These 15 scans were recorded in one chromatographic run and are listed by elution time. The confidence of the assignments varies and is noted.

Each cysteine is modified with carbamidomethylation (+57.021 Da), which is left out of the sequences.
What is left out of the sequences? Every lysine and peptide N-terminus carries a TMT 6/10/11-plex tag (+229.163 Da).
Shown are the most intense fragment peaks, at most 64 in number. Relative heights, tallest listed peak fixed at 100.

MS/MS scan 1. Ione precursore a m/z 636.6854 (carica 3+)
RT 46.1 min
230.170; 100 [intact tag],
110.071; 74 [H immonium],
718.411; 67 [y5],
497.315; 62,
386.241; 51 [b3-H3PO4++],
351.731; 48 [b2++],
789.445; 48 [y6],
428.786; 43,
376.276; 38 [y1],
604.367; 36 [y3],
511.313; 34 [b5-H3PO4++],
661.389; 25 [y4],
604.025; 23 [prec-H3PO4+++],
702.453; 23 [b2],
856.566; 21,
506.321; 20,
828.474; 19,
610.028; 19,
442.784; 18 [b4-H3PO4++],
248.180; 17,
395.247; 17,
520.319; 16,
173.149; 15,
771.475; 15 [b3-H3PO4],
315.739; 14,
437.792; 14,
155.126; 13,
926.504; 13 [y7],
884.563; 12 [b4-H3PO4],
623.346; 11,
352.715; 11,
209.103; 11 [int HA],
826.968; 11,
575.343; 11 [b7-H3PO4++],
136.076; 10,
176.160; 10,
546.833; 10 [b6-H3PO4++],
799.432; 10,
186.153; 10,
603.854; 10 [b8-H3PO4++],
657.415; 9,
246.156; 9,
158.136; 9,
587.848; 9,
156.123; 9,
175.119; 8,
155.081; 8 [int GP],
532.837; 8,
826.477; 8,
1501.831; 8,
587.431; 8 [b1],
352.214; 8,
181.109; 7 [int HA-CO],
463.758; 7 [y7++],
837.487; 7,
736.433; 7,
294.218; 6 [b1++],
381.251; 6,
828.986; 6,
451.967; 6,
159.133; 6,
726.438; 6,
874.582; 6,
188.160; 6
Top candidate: KDS(ph)IHAGGPMK
Estimated confidence: 99%
Error: +1.8 ppm
Explained intensity: 58%
Backbone bonds with an ion: 8 of 10

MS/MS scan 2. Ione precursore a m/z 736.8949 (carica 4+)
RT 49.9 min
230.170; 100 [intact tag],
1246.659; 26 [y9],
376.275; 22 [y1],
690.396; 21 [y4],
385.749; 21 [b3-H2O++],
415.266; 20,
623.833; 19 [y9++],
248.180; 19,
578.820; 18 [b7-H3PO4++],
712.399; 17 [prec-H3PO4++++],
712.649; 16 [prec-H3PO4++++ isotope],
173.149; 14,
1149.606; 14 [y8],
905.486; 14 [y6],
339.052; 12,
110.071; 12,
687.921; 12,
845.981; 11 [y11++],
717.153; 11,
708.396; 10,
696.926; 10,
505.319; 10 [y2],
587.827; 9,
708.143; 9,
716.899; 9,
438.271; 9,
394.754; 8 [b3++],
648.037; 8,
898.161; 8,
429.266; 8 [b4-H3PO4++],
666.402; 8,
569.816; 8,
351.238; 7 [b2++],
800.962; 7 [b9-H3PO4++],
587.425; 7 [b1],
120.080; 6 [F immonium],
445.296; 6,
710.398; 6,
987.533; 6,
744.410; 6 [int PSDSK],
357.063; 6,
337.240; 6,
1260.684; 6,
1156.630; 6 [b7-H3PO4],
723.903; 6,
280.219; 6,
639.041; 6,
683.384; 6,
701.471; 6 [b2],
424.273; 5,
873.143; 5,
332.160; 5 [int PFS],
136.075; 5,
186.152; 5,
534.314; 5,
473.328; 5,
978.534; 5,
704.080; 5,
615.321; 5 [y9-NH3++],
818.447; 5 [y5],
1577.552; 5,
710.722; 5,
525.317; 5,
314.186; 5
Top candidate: KNSS(ph)PSDSKPPFSQGQEK
Estimated confidence: 65%
Could also be: KNS(ph)SPSDSKPPFSQGQEK, probability 30%
The site of the modification is ambiguous.

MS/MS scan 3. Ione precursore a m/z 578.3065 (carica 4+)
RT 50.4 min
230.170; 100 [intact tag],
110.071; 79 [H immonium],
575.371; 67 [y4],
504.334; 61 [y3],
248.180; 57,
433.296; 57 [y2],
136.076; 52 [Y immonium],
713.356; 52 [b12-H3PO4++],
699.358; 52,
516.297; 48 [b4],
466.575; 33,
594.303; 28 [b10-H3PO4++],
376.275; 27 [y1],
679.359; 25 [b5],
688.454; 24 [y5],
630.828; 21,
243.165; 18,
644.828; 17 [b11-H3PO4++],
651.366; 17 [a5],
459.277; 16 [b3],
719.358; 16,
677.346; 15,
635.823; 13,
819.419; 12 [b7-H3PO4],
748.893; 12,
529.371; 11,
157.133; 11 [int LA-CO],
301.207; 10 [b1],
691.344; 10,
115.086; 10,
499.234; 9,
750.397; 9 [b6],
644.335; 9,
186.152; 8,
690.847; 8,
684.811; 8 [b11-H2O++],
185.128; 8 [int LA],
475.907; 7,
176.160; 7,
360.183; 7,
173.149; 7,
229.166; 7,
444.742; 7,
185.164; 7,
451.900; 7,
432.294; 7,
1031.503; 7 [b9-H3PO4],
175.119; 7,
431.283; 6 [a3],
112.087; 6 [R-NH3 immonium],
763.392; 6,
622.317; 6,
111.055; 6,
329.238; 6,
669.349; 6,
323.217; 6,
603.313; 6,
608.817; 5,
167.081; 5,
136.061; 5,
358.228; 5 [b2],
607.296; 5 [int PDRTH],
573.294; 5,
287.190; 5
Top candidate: AGTGYAS(ph)PDRTHVLAAGK
Estimated confidence: 98%
Error: +1.5 ppm
Explained intensity: 63%
Backbone bonds with an ion: 11 of 17

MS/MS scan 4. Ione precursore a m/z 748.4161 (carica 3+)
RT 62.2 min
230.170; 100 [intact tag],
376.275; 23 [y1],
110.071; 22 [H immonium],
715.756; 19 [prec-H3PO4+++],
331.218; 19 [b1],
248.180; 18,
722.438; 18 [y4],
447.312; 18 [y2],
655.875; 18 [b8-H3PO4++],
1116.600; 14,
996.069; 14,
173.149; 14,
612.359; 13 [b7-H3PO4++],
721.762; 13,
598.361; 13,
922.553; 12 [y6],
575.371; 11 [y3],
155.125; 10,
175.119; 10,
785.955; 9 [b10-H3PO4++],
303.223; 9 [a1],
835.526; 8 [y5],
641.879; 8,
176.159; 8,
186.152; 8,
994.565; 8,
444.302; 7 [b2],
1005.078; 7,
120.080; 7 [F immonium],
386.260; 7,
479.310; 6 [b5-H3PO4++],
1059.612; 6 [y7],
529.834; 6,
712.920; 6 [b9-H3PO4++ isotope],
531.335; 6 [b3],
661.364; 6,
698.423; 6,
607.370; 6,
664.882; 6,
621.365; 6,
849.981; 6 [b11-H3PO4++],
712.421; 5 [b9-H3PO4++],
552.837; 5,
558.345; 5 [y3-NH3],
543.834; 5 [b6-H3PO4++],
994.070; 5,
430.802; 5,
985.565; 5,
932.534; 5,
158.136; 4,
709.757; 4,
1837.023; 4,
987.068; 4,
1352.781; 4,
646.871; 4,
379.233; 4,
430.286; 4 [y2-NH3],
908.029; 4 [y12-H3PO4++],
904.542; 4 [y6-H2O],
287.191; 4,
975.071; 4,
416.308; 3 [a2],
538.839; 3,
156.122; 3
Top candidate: TLSKS(ph)EHSLFQAK
Estimated confidence: 95%
Error: -3.0 ppm
Explained intensity: 60%
Backbone bonds with an ion: 10 of 12

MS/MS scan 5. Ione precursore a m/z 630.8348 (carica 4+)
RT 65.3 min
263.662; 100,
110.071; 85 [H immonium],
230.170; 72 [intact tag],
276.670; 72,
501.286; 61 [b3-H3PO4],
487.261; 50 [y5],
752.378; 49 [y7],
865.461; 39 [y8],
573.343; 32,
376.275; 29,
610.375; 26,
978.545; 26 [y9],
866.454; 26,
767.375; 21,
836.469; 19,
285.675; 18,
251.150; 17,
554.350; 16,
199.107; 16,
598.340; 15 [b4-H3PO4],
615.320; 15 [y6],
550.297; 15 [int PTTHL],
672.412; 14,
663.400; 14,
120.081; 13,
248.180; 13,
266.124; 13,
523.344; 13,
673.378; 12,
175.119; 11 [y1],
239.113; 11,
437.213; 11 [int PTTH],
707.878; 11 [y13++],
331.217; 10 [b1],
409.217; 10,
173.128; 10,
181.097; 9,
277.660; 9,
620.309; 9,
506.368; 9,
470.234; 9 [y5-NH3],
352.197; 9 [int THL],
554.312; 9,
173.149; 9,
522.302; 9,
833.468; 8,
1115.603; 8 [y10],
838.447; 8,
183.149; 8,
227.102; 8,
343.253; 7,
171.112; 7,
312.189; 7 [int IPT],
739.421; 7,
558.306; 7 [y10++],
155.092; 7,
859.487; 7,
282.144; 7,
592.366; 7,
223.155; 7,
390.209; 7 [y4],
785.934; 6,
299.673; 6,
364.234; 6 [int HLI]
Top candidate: TTS(ph)PPLSIPTTHLIHQPAGSR
Estimated confidence: 65%
Could also be: TT(ph)SPPLSIPTTHLIHQPAGSR, probability 35%
The site of the modification is ambiguous.

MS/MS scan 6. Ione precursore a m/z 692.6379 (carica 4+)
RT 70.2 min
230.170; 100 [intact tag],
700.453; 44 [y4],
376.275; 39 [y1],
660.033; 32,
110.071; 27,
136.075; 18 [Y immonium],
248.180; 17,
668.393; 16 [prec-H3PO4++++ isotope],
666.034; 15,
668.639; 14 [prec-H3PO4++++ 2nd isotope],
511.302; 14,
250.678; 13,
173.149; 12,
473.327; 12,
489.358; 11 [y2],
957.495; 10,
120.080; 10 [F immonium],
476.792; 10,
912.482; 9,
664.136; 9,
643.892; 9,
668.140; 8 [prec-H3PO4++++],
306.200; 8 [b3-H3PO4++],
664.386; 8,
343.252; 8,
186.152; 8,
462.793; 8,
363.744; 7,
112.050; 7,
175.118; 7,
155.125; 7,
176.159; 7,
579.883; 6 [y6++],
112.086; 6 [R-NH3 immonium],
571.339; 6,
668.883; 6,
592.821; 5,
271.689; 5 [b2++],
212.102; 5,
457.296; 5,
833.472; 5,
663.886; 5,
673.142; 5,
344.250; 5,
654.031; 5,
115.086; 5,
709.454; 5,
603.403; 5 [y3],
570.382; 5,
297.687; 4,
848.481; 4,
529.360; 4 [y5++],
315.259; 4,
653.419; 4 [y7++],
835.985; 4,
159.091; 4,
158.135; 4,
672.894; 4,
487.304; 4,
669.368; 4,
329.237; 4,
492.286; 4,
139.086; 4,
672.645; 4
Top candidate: RRS(ph)FLESNYFTKPNLK
Estimated confidence: 70%
Could also be: RRSFLES(ph)NYFTKPNLK, probability 20%
The site of the modification is ambiguous.

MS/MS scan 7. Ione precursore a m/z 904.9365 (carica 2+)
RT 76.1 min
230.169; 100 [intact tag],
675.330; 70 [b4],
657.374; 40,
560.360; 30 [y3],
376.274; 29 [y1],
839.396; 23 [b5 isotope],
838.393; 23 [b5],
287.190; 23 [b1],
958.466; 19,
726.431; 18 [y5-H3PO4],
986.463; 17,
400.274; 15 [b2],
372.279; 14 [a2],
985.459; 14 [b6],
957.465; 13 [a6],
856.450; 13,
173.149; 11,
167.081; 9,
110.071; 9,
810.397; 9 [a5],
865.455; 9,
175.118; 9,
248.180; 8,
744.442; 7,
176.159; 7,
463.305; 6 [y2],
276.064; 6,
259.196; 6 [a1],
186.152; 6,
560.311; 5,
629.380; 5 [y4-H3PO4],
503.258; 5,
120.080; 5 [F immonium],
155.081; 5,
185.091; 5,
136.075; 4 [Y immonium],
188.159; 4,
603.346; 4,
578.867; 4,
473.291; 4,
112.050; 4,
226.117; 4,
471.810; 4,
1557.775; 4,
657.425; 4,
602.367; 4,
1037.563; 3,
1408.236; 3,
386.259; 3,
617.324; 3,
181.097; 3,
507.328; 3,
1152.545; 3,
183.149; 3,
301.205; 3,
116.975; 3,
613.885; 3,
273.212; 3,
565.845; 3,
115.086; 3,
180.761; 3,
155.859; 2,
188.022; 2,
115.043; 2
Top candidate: GICDYFPS(ph)PSK
Estimated confidence: 99%
Error: -2.1 ppm
Explained intensity: 59%
Backbone bonds with an ion: 8 of 10

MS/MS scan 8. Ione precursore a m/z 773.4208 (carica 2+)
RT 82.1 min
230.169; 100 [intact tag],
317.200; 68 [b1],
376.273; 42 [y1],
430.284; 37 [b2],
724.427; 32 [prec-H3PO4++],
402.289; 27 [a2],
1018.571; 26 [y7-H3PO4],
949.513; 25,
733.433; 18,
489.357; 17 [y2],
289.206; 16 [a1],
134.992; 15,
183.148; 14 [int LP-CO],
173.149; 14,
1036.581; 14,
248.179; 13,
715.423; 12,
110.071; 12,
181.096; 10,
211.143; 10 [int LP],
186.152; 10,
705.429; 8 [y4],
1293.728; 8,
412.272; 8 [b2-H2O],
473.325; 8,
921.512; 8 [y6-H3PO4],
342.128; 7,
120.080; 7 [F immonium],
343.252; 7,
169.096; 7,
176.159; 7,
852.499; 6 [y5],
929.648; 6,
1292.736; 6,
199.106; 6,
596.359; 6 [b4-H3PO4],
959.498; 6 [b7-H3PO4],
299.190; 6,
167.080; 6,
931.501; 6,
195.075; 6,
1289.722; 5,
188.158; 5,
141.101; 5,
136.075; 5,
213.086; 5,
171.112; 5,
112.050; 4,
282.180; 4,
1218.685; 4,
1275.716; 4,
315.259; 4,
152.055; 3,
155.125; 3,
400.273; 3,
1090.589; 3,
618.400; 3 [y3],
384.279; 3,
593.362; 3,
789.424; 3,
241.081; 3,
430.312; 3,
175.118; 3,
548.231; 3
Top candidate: SLPS(ph)FSEIK
Estimated confidence: 99%
Error: +0.9 ppm
Explained intensity: 58%
Backbone bonds with an ion: 7 of 8

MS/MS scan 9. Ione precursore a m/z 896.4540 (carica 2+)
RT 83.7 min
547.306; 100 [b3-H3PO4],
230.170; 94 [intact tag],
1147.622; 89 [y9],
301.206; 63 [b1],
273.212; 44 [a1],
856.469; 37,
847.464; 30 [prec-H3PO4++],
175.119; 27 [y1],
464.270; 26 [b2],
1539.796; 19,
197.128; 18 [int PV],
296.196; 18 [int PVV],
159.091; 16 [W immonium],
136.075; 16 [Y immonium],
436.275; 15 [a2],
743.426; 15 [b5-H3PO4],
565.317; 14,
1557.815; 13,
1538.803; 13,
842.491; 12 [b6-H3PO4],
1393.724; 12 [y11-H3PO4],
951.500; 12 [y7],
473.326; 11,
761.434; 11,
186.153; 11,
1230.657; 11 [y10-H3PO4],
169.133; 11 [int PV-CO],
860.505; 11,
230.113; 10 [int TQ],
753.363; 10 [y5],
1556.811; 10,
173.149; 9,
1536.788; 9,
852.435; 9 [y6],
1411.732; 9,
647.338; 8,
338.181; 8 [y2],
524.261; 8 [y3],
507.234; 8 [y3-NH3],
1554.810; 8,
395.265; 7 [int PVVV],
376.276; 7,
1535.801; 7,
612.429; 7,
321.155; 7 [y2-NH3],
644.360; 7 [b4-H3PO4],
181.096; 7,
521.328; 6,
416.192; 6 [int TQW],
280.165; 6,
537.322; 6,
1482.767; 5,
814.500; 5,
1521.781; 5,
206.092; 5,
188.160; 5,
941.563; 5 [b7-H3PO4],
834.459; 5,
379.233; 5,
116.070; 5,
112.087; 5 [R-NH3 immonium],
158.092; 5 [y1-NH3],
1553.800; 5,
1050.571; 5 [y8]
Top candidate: AYT(ph)PVVVTQWYR
Estimated confidence: 99%
Error: -1.4 ppm
Explained intensity: 72%
Backbone bonds with an ion: 10 of 11

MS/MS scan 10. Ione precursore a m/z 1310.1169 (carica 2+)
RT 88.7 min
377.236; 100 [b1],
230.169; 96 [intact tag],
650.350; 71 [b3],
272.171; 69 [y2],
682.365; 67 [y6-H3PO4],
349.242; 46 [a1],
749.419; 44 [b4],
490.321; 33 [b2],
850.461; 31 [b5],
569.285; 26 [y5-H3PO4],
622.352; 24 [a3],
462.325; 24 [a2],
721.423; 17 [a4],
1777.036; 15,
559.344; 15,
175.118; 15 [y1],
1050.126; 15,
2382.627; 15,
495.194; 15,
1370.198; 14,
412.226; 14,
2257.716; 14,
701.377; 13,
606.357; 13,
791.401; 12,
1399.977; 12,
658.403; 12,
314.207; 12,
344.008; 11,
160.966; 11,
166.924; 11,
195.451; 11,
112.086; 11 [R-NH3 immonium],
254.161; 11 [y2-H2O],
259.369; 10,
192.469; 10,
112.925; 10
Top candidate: FICVTPTTCSNTIDLPMS(ph)PR
Estimated confidence: 90%
Error: +1.7 ppm
Explained intensity: 72%
Backbone bonds with an ion: 7 of 19

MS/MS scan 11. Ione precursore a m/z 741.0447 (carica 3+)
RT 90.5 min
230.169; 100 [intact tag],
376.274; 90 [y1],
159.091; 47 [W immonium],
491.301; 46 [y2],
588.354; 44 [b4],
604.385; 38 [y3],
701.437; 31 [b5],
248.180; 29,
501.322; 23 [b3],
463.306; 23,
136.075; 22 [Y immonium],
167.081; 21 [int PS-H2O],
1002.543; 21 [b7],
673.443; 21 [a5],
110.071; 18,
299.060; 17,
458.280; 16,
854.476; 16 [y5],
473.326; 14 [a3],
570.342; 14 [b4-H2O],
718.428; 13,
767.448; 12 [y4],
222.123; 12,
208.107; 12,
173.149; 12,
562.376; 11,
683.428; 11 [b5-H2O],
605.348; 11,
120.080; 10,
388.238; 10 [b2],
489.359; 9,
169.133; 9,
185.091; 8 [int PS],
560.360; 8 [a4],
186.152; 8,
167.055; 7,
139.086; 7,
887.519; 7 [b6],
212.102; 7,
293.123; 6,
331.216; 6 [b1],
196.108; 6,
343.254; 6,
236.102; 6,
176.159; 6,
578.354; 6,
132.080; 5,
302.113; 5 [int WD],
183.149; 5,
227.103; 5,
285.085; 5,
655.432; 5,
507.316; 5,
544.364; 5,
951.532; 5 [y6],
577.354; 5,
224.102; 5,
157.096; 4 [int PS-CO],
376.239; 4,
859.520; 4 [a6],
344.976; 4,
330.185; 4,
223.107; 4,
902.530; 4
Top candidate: TGLSLWDTS(ph)PSYIDK
Estimated confidence: 85%
Could also be: TGLSLWDT(ph)SPSYIDK, probability 15%
The site of the modification is ambiguous.
Error: +0.1 ppm
Explained intensity: 66%
Backbone bonds with an ion: 13 of 14

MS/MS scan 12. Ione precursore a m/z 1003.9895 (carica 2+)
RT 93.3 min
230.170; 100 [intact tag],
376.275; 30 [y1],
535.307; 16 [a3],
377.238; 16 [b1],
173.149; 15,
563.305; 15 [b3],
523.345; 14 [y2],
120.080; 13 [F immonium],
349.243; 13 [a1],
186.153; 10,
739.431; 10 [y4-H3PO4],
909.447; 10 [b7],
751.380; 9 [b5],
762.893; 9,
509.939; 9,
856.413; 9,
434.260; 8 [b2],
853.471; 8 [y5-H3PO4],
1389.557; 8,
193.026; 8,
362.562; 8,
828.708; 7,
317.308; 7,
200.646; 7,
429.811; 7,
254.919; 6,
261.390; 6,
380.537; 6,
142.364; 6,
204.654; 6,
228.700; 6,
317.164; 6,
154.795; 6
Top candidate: FGESTTGFNFS(ph)FK
Estimated confidence: 99%
Error: +2.6 ppm
Explained intensity: 63%
Backbone bonds with an ion: 7 of 12

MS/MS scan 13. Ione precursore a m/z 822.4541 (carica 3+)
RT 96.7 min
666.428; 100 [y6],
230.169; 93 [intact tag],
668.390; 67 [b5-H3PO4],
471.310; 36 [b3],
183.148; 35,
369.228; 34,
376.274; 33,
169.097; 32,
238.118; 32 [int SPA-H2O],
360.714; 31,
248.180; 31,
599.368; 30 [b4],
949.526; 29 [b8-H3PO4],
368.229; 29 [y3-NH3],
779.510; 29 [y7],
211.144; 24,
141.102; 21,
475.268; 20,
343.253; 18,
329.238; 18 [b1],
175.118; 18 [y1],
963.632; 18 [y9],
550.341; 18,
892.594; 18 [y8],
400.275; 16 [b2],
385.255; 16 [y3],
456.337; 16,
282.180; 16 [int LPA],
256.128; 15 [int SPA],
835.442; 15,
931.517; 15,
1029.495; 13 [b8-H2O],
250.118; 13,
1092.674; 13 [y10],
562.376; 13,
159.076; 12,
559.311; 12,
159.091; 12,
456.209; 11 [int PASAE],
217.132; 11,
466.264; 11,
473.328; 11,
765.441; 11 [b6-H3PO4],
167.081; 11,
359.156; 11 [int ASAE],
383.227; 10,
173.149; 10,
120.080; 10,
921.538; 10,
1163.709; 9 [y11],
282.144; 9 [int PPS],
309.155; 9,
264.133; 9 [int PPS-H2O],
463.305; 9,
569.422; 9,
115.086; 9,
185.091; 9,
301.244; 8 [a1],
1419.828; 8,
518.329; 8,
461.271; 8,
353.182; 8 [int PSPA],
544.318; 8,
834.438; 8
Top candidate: VAAQS(ph)PPSPASAEALLPALPLR
Estimated confidence: 98%
Error: +4.5 ppm
Explained intensity: 54%
Backbone bonds with an ion: 12 of 21

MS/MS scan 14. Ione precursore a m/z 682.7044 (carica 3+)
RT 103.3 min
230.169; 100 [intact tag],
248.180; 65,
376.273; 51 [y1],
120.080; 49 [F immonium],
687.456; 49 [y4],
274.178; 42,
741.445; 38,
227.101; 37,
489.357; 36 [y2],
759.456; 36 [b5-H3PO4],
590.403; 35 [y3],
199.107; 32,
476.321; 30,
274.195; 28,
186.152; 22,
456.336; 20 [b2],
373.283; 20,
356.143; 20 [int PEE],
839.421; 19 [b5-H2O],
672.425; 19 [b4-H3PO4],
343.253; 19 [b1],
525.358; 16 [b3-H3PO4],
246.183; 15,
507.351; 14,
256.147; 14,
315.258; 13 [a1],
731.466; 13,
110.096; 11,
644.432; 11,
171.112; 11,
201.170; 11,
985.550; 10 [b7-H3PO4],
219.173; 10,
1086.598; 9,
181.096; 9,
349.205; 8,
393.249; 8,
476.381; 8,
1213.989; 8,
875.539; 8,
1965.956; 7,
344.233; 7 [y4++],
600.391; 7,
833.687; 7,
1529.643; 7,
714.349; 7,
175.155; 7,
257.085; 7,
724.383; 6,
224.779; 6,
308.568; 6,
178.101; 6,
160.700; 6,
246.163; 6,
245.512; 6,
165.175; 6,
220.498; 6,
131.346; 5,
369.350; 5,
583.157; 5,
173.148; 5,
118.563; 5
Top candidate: LLS(ph)FSPEEFPTLK
Estimated confidence: 95%
Error: +1.1 ppm
Explained intensity: 45%
Backbone bonds with an ion: 6 of 12

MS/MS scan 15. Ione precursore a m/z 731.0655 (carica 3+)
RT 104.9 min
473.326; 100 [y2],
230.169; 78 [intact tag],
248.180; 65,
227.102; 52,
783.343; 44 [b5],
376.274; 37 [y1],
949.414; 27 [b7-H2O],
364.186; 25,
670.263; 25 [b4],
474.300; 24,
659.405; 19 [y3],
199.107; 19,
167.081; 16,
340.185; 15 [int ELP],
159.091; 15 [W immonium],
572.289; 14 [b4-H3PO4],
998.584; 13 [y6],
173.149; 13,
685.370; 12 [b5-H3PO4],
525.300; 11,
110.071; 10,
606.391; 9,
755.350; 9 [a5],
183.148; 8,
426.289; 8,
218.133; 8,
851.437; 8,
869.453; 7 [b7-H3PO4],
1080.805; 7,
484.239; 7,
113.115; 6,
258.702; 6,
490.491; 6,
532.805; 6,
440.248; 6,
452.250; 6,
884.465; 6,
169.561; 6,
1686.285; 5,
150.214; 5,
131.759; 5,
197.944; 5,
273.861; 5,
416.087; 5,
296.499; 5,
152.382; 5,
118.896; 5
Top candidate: SGS(ph)ELPSILPEIWPK
Estimated confidence: 85%
Could also be: S(ph)GSELPSILPEIWPK, probability 15%
The site of the modification is ambiguous.
Error: +0.2 ppm
Explained intensity: 52%
Backbone bonds with an ion: 6 of 14

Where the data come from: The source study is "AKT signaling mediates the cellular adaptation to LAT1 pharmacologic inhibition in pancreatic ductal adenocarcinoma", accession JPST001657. The biological material was derived from Homo sapiens. The study asks how pancreatic cancer cells adapt to pharmacologic inhibition of the amino acid transporter LAT1. MIA PaCa-2 cells were treated with the LAT1 inhibitor JPH203, and a second experiment combined it with the AKT inhibitor MK-2206. Each experiment is one TMT-multiplexed set: the phosphoproteomics set was enriched by IMAC and run as several fractions, and the combination set was run as two runs. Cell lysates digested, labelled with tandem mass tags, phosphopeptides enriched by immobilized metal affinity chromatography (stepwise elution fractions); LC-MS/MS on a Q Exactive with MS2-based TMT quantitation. The protease here was trypsin. Instrument used: Q Exactive.